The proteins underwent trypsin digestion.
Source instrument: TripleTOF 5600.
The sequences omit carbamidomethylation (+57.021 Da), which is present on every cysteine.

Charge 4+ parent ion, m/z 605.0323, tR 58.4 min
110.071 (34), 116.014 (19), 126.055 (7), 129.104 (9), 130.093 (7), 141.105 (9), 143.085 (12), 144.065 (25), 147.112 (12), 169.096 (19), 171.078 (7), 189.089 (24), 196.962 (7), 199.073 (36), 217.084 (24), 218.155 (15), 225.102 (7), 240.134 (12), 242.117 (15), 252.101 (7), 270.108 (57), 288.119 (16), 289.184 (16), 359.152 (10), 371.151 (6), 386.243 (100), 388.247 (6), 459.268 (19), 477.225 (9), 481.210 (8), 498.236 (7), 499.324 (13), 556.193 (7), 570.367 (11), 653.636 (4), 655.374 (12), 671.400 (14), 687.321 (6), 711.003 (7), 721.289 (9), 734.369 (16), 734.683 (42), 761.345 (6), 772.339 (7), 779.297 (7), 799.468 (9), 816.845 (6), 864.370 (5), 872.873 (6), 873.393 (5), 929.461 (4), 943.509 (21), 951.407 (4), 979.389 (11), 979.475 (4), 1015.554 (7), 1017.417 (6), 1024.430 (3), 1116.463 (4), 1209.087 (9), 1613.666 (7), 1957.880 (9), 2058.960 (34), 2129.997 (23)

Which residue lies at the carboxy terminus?
K (lysine).

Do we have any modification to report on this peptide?
Modifications to report: none.

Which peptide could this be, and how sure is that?
DTAATSTDDHNHHAGSGATALPAAK
Estimated confidence: secure

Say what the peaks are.
147.112	y1
289.184	y3
386.243	y4
499.324	y5
570.367	y6
671.400	y7
799.468	y9
943.509	y11
1957.880	y20
979.475	y20++
2058.960	y21
2129.997	y22
217.084	b2
288.119	b3
359.152	b4
129.104	y1-H2O
199.073	b2-H2O
270.108	b3-H2O
189.089	a2
169.096	internal-PA
240.134	internal-PAA
110.071	imm. H

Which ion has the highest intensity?
You are looking at y4 at m/z 386.243, which corresponds to the last 4 residues (PAAK), charge 1+.

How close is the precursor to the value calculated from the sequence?
Since the calculated m/z is 605.0324, the error works out to -0.1 ppm.

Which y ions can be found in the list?
y1, y3, y4, y5, y6, y7, y9, y11, y20, y21 and y22.

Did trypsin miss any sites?
The peptide contains none.